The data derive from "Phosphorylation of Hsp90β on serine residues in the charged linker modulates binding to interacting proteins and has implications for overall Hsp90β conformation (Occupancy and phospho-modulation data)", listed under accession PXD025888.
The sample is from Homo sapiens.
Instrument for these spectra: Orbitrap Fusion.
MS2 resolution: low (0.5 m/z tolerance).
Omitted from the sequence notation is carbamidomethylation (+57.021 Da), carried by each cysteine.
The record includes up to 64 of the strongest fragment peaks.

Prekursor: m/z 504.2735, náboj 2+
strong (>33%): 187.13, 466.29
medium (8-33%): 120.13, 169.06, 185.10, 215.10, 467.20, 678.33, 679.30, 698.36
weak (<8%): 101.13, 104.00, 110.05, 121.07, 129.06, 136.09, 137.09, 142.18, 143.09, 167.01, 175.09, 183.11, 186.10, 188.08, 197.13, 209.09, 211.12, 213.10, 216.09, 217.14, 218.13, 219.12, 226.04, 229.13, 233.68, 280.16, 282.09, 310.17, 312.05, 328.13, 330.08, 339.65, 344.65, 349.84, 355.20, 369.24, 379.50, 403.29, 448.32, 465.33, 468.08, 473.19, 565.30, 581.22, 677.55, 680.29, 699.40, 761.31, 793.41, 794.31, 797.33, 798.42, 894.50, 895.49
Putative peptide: TLDPDPAIR[Label:13C(6)15N(4)]
ID confidence: almost certain, 99%
Bond coverage: 5 of 8
Protein: Exportin-2 (CSE1L, P55060)
Location: 18-26
Organism: Homo sapiens
Measured neutral mass: 1006.532 Da
Order not shown by the fragments: T1-L2, P6-I8
Ions assigned: 466.29 (y4); 187.13 (a2); 678.33 (y6); 467.20 (y4+i); 215.10 (b2); 185.10 (y1); 679.30 (y6+i); 793.41 (y7); 448.32 (y4-H2O); 330.08 (b3); 581.22 (y5); 794.31 (y7+i); 339.65 (y6(2+)); 197.13 (b2-H2O); 233.68 (y4(2+))